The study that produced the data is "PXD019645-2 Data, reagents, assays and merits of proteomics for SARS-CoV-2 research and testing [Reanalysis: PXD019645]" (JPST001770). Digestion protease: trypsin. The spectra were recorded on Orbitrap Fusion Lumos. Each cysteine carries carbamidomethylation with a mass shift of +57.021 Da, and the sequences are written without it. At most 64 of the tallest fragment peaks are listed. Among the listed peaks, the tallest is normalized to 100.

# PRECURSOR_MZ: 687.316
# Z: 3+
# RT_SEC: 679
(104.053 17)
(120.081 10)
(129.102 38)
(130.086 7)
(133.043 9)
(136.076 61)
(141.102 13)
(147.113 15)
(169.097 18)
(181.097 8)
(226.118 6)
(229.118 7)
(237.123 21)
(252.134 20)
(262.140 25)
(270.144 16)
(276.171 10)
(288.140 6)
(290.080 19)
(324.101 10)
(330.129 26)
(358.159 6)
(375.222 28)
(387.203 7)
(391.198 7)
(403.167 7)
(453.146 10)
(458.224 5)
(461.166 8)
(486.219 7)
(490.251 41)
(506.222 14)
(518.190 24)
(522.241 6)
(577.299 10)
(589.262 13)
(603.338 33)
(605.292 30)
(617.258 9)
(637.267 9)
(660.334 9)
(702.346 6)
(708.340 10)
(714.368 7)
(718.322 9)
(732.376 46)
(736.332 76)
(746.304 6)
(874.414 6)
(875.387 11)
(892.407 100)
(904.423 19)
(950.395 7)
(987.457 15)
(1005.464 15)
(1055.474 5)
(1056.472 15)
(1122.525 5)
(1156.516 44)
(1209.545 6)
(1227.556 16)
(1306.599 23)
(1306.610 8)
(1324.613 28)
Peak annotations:
147.113,y1
262.140,y2
375.222,y3
490.251,y4
603.338,y5
732.376,y6
892.407,y7
1055.474,y8
1156.516,y9
1227.556,y10
1324.613,y11
276.171,b2
391.198,b3
506.222,b4
605.292,b5
736.332,b6
904.423,b8
1005.464,b9
129.102,y1-H2O
130.086,y1-NH3
714.368,y6-H2O
875.387,y7-NH3
1209.545,y10-H2O
1306.599,y11-H2O
718.322,b6-H2O
987.457,b9-H2O
577.299,a5
708.340,a6
141.102,int PA-CO
169.097,int PA
229.118,int ID
252.134,int PAT-H2O
270.144,int PAT
290.080,int CE
324.101,int YC
330.129,int DDV
358.159,int EID
403.167,int CEI
453.146,int YCE
458.224,int KDDV
461.166,int DDVM
518.190,int CEID
104.053,imm M
120.081,imm F
133.043,imm C(cam)
136.076,imm Y
Peptide candidates:
1. FKDDVMPATYCEIDLDK - 99%
Modifications: only the fixed ones
Formula: C90H138N20O31S2
Theoretical neutral mass: 2058.9278 Da
Intensity explained: 87%
Backbone bonds with an ion: 15 of 16
Observed mass: 2058.926 Da
Stretches of unproven order: F1-K2